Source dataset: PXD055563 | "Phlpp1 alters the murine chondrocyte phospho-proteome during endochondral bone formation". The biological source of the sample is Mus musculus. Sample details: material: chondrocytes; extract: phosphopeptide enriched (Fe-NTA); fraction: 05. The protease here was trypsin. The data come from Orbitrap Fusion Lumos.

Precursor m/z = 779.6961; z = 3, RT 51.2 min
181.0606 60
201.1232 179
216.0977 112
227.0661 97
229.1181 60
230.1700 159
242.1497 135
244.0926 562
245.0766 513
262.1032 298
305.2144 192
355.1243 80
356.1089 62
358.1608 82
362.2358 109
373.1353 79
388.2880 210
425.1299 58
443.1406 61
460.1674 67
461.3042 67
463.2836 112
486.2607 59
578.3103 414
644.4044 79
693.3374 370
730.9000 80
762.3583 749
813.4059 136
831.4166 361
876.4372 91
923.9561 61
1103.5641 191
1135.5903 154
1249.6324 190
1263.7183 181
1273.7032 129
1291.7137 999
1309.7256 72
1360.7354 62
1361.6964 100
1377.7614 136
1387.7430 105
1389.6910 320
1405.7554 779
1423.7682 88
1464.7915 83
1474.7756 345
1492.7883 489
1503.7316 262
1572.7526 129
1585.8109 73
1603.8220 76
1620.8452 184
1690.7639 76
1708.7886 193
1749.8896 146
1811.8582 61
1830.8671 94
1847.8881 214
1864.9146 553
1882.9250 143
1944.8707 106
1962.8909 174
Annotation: 262.1032 = y(2) +QD | 362.2358 = b(1) +[TMTpro]-G | 463.2836 = b(2) +T | 578.3103 = b(3) +D | 693.3374 = b(4) +D | 1389.6910 = b(7) +S[Phospho]PK[TMTpro] | 1503.7316 = b(8) +N | 1962.8909 = b(12) | 244.0926 = y(2)-H2O | 245.0766 = y(2)-NH3 | 358.1608 = y(3)-NH3 | 762.3583 = b(5)-H3PO4 | 1291.7137 = b(7)-H3PO4 | 1405.7554 = b(8)-H3PO4 | 1492.7883 = b(9)-H3PO4 | 1572.7526 = b(9)-H2O | 1620.8452 = b(10)-H3PO4 | 1749.8896 = b(11)-H3PO4 | 1864.9146 = b(12)-H3PO4 | 1944.8707 = b(12)-H2O | 1361.6964 = a(7) | 201.1232 = int DL-CO | 216.0977 = int SQ | 229.1181 = int DL | 242.1497 = int LQ | 355.1243 = int QED-H2O | 373.1353 = int QED | 460.1674 = int SQED | 644.4044 = int PK[TMTpro]N | 305.2144 = tag ion
What it could be:
#1 [TMTpro]-GTDDS[Phospho]PK[TMTpro]NSQEDLQD (prob. 99%)
Calculated mass: 2336.0666 Da; Matched intensity: 67%; Neutral mass: 2336.066 Da; Residues the ladder does not order: S5-K7, S9-D12, Q14-D15